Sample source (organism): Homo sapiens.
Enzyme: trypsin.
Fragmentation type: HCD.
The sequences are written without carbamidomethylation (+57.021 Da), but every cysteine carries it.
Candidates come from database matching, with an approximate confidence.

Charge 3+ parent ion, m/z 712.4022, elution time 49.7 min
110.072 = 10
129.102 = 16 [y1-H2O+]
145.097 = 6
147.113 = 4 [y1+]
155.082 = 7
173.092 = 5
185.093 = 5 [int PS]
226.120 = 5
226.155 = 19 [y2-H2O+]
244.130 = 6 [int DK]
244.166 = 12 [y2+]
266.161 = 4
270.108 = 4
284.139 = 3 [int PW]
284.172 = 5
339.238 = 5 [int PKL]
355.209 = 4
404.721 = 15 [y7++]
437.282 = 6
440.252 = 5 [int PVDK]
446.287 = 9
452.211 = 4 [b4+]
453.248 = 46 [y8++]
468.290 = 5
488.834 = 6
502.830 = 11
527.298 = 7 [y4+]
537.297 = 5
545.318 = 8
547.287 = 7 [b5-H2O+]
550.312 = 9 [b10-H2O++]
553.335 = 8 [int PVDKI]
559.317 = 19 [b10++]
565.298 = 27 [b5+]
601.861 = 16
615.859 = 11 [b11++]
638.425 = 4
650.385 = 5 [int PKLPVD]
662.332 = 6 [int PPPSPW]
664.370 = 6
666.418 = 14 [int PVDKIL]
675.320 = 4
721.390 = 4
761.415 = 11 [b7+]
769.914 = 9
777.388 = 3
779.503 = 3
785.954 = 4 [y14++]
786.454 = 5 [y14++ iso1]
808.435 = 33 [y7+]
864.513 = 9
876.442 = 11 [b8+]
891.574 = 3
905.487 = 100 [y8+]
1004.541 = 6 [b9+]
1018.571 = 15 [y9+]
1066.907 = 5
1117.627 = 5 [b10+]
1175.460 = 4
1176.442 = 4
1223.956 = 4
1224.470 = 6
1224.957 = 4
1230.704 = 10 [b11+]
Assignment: (-17.03)-QDPKLPVDKILPPPSPWPK (confidence 0.99)
Elemental formula: C103H159N23O26; Monoisotopic mass: 2134.1827 Da; Intensity explained: 71%; Backbone bonds with an ion: 11 of 18; Protein match: ADP-ribosylation factor-binding protein GGA2 (GGA2, Q9UJY4); Location: 163-181; Precursor neutral mass: 2134.185 Da; Order not shown by the fragments: Q1-K4, P6-V7, P13-S15, P16-W17